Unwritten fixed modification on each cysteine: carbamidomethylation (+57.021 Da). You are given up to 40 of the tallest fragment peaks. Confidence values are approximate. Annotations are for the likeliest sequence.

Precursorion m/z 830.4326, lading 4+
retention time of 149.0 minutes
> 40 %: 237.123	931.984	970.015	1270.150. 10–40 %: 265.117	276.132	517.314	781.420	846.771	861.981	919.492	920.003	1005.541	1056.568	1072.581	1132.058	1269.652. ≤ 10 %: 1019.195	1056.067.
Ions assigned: 861.98 -> y15²⁺; 919.49 -> y16²⁺ +D; 970.02 -> y17²⁺ +T; 1005.54 -> y18²⁺ +A; 1056.07 -> y19²⁺ +T; 1269.65 -> y24²⁺; 846.77 -> y24³⁺; 265.12 -> b2 +TY; 781.42 -> b6; 237.12 -> a2; 276.13 -> FQ internal; 517.31 -> FQKL internal; 1056.57 -> y19²⁺ 13C; 1270.15 -> y24²⁺ 13C
Candidate sequences: {"TYFQKLPADGSTATDVSHSTIRDHFVLLAK": "weak"}

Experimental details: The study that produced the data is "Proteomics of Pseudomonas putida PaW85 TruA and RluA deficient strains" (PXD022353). The sample was obtained from Pseudomonas putida KT2440. Experimental condition: strain: PaW85 (KT2440 isogenic); material: whole cells; genotype: wild type; medium: M9 glucose + casamino acids; time: mid-log phase. The peptides come from proteins digested with trypsin. Instrument for these spectra: LTQ Orbitrap XL.